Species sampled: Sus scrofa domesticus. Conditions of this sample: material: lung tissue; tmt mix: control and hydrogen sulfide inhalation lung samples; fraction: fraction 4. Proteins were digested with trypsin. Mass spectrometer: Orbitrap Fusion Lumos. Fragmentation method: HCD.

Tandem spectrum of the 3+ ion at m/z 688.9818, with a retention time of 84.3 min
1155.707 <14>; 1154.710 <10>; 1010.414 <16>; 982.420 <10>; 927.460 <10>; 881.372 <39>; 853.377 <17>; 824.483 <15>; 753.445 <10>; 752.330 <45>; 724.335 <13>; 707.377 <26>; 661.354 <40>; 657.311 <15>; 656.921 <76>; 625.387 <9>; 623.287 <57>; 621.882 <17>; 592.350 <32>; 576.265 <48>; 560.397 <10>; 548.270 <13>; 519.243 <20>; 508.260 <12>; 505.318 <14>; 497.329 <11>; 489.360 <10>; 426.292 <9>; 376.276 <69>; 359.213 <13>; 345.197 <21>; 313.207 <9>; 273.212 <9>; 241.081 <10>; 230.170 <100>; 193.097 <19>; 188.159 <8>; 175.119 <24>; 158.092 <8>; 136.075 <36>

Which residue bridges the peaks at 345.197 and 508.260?
Spacing 163.063 -> tyrosine (Y), residue mass 163.063.

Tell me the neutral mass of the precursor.
A neutral mass of 2063.924 Da follows from (m/z − 1.00728) × 3.

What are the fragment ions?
[(376.28, "y1+"), (505.32, "y2+"), (592.35, "y3+"), (707.38, "y4+"), (927.46, "y6+"), (657.31, "y9++"), (345.20, "b1+"), (508.26, "b2+"), (623.29, "b3+"), (752.33, "b4+"), (881.37, "b5+"), (1010.41, "b6+"), (724.34, "a4+"), (853.38, "a5+"), (982.42, "a6+"), (136.08, "imm. Y"), (230.17, "intact tag")]

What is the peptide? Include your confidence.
{"(+229.16)-DYDEEEQGYDSEK(+229.16)": "99%"}

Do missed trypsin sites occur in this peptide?
Zero missed sites.